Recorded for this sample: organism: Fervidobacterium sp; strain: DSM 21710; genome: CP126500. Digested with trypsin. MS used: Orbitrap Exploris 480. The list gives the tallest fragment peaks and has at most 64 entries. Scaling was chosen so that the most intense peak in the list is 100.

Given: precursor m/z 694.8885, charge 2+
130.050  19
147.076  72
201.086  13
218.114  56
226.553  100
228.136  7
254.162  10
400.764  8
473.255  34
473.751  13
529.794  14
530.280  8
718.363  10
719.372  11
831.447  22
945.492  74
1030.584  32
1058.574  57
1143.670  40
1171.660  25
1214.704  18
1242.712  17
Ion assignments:
  945.492 b8
  147.076 y1
  1058.574 b9
  218.114 y2
  1143.670 a10
  473.255 b8 2+
  1030.584 a9
  1171.660 b10
  831.447 b7
  130.050 y1-NH3
  1214.704 a11
  1242.712 b11
  529.794 b9 2+
  201.086 y2-NH3
  254.162 b2
  718.363 b6
  228.136 internal-LN
Ranking:
1. RPYGPFLNIIAQ [99%]
Modified residues: none; Formula: C66H101N17O16; Precursor error: +0.9 ppm; Bonds covered: 7 of 11; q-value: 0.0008; Neutral mass: 1387.762 Da; Peptide ends: one end was not made by the enzyme